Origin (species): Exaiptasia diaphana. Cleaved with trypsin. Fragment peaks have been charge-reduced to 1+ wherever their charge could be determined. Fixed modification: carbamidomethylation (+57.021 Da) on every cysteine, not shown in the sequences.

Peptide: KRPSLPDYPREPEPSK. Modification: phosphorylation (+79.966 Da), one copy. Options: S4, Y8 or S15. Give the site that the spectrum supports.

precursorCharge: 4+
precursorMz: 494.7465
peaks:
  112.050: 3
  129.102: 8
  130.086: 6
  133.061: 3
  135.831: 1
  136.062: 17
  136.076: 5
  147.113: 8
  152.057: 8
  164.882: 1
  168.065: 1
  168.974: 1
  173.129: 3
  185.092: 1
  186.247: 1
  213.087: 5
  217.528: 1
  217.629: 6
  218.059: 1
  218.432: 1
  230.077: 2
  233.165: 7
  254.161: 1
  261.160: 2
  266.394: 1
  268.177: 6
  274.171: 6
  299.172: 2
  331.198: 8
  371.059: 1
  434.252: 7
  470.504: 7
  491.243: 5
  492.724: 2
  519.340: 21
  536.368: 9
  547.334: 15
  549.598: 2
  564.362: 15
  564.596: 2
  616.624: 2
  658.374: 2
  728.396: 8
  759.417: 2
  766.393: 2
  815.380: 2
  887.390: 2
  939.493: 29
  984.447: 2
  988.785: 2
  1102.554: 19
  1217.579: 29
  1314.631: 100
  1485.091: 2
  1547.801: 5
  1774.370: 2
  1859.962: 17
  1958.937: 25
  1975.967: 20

Evidence: y(9) at 1102.554, y(10) at 1217.579 and y(11) at 1314.631. Fits S4. Does not fit Y8. Localization to S4 is in line with y(9) at 1102.554, y(10) at 1217.579 and y(11) at 1314.631; localization to S15 is not. So it is S4: KRPS(ph)LPDYPREPEPSK.

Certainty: near certain, 99%
Labelled peaks: y(1) (147.113), y(3) (331.198), y(8) (939.493), y(9) (1102.554), y(10) (1217.579), y(11) (1314.631), y(14)³⁺ (564.596), y(15)³⁺ (616.624), y(1)-H2O (129.102), y(1)-NH3 (130.086), b(2)-NH3 (268.177), b(5)-H3PO4 (564.362), b(13)-H3PO4 (1547.801), precursor (1975.967), int(PS) (185.092), int(PD) (213.087), int(RP) (254.161), imm(Y) (136.076)